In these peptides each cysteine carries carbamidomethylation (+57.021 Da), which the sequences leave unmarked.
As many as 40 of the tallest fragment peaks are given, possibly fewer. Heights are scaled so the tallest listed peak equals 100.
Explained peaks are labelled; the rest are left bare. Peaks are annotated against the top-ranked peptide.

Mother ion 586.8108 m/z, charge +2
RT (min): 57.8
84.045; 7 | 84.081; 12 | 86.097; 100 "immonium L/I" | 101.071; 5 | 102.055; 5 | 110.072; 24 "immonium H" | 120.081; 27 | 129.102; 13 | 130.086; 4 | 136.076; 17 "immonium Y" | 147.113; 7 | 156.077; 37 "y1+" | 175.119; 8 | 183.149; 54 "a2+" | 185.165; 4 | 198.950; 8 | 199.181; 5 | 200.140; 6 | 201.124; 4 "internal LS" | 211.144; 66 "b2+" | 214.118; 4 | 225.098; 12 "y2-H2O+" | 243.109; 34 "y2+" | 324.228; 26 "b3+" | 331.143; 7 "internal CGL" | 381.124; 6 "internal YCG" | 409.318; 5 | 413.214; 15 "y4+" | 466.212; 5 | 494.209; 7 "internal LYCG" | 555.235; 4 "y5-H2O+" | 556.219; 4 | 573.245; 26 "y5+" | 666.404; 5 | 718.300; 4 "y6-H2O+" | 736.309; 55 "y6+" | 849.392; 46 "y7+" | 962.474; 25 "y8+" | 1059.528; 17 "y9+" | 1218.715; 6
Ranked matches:
#1 LPLLYCGLSH - 99%
Theoretical neutral mass: 1171.6060 Da
Error: +0.9 ppm
Explained intensity: 81%
Backbone bonds with an ion: 8 of 9
From protein: Serine--tRNA ligase (serS, A0A0B7GRK3)
Peptide ends: one end was not made by the enzyme
Stretches of unproven order: G7-L8

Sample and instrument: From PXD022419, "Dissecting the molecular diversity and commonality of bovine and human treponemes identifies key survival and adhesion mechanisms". Conditions of this sample: organism: Treponema phagedenis; material: cell pellet. Digestion was done with trypsin. The measurements were made on Q Exactive.